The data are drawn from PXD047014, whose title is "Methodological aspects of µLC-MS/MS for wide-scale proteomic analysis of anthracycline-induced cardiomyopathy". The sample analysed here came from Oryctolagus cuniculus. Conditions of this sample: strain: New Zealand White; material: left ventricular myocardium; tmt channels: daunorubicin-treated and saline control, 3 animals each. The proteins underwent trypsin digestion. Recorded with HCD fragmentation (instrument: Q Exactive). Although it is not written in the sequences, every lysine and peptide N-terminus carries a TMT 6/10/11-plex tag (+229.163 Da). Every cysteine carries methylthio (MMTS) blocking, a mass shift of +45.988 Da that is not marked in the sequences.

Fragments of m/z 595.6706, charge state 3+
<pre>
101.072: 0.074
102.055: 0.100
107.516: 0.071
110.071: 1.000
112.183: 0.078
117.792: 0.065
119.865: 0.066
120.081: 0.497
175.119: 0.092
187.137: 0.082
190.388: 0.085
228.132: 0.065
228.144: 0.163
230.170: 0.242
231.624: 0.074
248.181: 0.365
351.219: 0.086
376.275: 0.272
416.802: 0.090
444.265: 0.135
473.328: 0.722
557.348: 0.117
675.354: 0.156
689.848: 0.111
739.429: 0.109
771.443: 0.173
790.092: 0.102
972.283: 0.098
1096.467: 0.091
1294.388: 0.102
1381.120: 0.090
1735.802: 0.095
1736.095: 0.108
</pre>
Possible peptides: {"VDLVDQFEHPK": 0.99}
Elemental formula: C76[13C]8H131N17[15N]2O23
Theoretical neutral mass: 1783.9874 Da
Precursor mass error: +1.4 ppm
From protein: Phenylalanine--tRNA ligase, mitochondrial (FARS2, G1T6U4)
Position in protein: 397-407
Organism: Oryctolagus cuniculus
Precursor neutral mass: 1783.990 Da
Order not fixed by the main ion series: V1-D2, V4-D5, Q6-F7, E8-H9
Matched peaks: 376.275 y(1), 473.328 y(2), 739.429 y(4), 444.265 b(2), 557.348 b(3), 771.443 b(5), 101.072 Imm-Q, 102.055 Imm-E, 110.071 Imm-H, 120.081 Imm-F, 230.170 tag ion